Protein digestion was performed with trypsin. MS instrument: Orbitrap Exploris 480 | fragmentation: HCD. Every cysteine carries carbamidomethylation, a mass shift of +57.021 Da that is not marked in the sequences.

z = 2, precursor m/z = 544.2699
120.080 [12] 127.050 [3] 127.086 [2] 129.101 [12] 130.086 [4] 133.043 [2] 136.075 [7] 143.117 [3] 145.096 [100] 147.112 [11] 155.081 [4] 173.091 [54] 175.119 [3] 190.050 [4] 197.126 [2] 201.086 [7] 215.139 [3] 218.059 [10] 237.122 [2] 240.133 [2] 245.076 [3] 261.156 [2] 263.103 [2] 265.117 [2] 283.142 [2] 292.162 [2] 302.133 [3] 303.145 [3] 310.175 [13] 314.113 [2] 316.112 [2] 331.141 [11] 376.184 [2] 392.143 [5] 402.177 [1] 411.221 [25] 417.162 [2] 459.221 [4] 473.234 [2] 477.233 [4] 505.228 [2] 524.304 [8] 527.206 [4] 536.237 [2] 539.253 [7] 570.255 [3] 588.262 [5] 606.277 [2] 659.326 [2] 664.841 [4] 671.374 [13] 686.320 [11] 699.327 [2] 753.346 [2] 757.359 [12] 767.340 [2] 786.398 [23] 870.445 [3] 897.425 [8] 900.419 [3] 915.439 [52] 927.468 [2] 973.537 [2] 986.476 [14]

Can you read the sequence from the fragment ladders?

The precursor m/z of 544.2699 at charge 2+ translates to a neutral mass of 1086.525 Da.

y ions, from the C-terminus, starting at water plus a proton (19.018):
y1 147.112: +128.094 = K
y2 310.175: +163.063 = Y
y3 411.221: +101.046 = T
y4 524.304: +113.083 = L/I
y5 671.374: +147.070 = F
y6 786.398: +115.024 = D
y7 915.439: +129.041 = E
y8 986.476: +71.037 = A
From the final y ion to the full peptide (MH+): 101.06 = T

b-ion series, N-terminus onward, starting at 1.007 (a proton):
b2 173.091: +172.084 = a gap, perhaps A + T
b3 302.133: +129.042 = E
b4 417.162: +115.029 = D

Calculated mass 1086.523 Da; matched peptide TAEDFITYK. These steps cannot tell L from I.

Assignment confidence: very high, 99%
Fragment assignments: 147.112: y1, 310.175: y2, 411.221: y3, 524.304: y4, 671.374: y5, 786.398: y6, 915.439: y7, 986.476: y8, 173.091: b2, 302.133: b3, 417.162: b4, 129.101: y1-H2O, 130.086: y1-NH3, 292.162: y2-H2O, 897.425: y7-H2O, 155.081: b2-H2O, 145.096: a2, 197.126: int IT-H2O, 201.086: int AE, 215.139: int IT, 237.122: int TY-CO, 245.076: int ED, 261.156: int FI, 263.103: int DF, 265.117: int TY, 316.112: int AED, 376.184: int DFI, 392.143: int EDF, 477.233: int DFIT, 505.228: int EDFI, 120.080: immonium F, 136.075: immonium Y